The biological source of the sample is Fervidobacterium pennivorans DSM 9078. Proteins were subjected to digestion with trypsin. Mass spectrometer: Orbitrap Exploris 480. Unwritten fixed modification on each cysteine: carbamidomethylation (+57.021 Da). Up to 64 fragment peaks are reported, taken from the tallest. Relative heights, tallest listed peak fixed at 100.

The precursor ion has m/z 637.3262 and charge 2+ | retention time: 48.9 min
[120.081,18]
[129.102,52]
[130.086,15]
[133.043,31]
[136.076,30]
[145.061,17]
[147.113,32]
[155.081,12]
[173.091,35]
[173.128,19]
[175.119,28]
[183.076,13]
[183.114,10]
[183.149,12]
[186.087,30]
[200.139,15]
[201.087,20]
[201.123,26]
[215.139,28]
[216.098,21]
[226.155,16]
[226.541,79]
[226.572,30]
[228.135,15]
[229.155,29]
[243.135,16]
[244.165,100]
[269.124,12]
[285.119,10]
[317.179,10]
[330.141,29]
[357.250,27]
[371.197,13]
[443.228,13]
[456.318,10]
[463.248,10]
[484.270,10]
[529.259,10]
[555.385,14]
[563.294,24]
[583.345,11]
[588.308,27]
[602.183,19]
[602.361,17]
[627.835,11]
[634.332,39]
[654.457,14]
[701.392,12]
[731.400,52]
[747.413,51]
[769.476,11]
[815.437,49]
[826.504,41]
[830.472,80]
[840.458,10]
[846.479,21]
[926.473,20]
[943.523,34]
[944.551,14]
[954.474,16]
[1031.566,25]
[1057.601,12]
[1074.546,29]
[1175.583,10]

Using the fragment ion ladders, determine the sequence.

From precursor m/z 637.3262 and charge 2+, the neutral mass comes to 1272.638 Da.

y ions, from the C-terminus, starting at water plus a proton (19.018):
y1 147.113: +128.095 = K
y2 244.165: +97.052 = P
y3 357.250: +113.085 = L/I
y4 456.318: +99.068 = V
y5 555.385: +99.067 = V
y6 654.457: +99.072 = V
y7 769.476: +115.019 = D
y8 826.504: +57.028 = G
Last y ion to whole peptide (MH+): 447.14 = an unread stretch

Putting the steps together: [447.14]GDVVVLPK. This is not a full sequence. L stands for leucine or isoleucine, which have the same mass.

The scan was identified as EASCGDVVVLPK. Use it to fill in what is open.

EASC[+57.0215] accounts for the 447.14 gap (calc. 447.142).
Calculated mass 1272.638 Da; observed 1272.638 Da.

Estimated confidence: secure, 99%
Peak identities: 244.165 y2, 129.102 y1-H2O, 826.504 y8, 173.091 a2, 147.113 y1, 133.043 imm(C(cam)), 357.250 y3, 201.087 b2, 602.183 b6-H2O, 226.155 y2-H2O, 130.086 y1-NH3, 555.385 y5, 654.457 y6, 183.076 b2-H2O, 769.476 y7, 456.318 y4